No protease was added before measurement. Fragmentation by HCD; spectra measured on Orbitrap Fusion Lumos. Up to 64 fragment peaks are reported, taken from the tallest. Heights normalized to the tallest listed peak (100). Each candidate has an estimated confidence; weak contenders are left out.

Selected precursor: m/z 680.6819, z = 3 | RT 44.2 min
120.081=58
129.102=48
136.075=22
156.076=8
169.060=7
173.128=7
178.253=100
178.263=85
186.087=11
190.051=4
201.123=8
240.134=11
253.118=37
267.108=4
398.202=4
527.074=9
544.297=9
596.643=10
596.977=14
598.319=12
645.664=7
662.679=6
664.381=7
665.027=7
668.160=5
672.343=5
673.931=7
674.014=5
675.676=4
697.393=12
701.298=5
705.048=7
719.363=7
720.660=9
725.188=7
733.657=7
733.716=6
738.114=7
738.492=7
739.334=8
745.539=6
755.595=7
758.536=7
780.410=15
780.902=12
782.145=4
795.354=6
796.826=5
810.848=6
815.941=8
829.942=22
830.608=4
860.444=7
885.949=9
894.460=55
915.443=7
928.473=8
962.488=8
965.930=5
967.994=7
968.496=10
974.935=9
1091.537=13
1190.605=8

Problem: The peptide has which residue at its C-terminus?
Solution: Serine, written S.

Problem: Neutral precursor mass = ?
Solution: In daltons, 2039.024, from (m/z − 1.00728) × 3.

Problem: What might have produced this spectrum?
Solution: [Gln->pyro-Glu]-QKASSIVYKKEGEQVEFS
Match confidence: very high, 99%

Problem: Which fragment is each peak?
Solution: y2 253.118, y7 795.354, b2 240.134, b4 398.202, b6 598.319, b7 697.393, b8 860.444, b14^2+ 780.410, b15^2+ 829.942, b16^2+ 894.460, b17^2+ 967.994, b16-NH3^2+ 885.949, imm. F 120.081, imm. Y 136.075, b17^2+ iso1 968.496

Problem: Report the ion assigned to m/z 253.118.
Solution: At m/z 253.118 the ion is y2, which denotes the last 2 residues (FS), charge 1+.

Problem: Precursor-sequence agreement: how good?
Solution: Theoretical m/z 680.6810; mass error +1.3 ppm.

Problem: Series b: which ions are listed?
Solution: b2, b4, b6, b7, b8, b14, b15, b16 and b17.

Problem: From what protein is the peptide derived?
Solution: T-cell surface glycoprotein CD4 (CD4, P01730), residues 205 to 222.